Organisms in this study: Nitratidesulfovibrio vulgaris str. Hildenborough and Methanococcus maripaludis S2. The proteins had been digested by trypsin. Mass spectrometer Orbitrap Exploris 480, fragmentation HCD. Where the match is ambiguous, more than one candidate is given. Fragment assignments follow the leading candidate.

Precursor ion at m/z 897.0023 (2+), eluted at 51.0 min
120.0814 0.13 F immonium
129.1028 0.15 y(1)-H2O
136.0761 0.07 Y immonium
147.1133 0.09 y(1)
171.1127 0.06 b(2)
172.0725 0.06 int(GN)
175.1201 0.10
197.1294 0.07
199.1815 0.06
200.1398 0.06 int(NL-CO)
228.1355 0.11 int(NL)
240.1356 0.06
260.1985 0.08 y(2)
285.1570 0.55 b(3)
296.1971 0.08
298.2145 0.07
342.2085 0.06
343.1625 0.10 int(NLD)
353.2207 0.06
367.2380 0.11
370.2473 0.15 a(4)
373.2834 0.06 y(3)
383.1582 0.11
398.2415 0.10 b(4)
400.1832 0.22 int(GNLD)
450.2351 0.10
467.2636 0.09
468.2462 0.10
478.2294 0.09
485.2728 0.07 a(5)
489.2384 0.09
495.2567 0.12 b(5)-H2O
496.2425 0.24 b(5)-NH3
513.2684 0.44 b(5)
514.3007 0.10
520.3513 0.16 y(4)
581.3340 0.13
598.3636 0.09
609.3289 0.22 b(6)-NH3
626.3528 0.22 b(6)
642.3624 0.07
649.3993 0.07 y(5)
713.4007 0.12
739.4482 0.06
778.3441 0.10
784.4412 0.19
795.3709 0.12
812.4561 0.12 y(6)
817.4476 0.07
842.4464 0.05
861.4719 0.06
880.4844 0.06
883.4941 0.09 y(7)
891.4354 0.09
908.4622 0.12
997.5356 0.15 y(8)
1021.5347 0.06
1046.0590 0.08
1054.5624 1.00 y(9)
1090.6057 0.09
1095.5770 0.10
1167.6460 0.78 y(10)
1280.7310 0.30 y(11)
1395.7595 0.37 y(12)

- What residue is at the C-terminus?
  That is lysine (K).

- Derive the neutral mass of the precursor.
  The calculation (m/z − 1.00728) × 2 returns 1791.990 Da.

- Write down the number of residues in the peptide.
  Residues: 16.

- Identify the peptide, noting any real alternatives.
  1. IGNLDIIGNAYEFLIK [firm]

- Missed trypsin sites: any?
  No site was missed.

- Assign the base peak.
  At m/z 1054.5624 the ion is y(9), which denotes the last 9 residues (GNAYEFLIK), charge 1+.

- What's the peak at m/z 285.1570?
  Identity of m/z 285.1570: b(3) - the first 3 residues (IGN), charge 1+.